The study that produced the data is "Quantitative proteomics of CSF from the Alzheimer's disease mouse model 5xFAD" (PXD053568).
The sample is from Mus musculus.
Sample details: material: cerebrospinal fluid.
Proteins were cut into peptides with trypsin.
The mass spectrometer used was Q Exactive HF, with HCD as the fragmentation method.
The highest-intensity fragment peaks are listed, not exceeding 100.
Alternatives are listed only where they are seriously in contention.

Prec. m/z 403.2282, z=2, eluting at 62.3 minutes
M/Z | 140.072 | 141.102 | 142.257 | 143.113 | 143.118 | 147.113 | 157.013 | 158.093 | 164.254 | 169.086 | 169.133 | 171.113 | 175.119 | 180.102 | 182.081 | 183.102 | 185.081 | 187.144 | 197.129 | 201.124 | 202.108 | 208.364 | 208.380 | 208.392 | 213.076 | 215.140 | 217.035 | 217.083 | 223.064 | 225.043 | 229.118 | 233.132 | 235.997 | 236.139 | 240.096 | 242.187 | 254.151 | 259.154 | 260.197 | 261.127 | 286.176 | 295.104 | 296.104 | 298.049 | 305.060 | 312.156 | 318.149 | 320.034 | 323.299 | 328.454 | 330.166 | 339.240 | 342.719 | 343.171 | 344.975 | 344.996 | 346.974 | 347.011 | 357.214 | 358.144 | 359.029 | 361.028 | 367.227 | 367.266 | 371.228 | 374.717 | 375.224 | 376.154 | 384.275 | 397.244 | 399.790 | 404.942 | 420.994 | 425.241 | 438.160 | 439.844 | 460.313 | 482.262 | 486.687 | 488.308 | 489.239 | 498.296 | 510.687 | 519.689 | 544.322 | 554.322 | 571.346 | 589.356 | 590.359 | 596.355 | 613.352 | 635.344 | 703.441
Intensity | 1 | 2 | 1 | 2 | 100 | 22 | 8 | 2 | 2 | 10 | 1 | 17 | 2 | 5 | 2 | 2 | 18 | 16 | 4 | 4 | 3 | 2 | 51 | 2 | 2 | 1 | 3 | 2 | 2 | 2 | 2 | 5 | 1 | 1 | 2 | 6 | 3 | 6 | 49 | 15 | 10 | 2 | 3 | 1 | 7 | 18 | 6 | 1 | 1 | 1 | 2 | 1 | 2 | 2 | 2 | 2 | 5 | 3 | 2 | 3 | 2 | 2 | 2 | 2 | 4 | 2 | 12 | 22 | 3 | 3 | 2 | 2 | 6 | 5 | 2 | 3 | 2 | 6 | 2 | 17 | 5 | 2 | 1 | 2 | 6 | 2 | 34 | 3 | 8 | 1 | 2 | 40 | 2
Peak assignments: 147.113 is y1 +K | 260.197 is y2 +L | 375.224 is y3 +D | 488.308 is y4 +L | 635.344 is y5 +M[Oxidation] | 374.717 is y6^2 +L | 171.113 is b2 +GL | 318.149 is b3 +M[Oxidation] | 242.187 is y2-H2O | 357.214 is y3-H2O | 571.346 is y5-CH4SO | 342.719 is y6-CH4SO^2 | 254.151 is b3-CH4SO | 482.262 is b5-CH4SO | 143.118 is a2 | 371.228 is precursor-CH4SO^2 | 201.124 is internal LD-CO | 229.118 is internal LD | 233.132 is internal LM[Oxidation]-CO | 261.127 is internal LM[Oxidation] | 376.154 is internal M[Oxidation]LD | 489.239 is internal LM[Oxidation]LD
Best match: GLM[Oxidation]LDLK (very strong)
Elemental formula: C35H64N8O11S | Monoisotopic mass: 804.4415 Da | Mass error: +0.4 ppm | Intensity explained: 56% | Backbone bonds with an ion: 6 of 6 | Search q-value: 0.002 | Protein: Neurexin-3 (Nrxn3, Q6P9K9) | Taxon: Mus musculus | Stretches of unproven order: none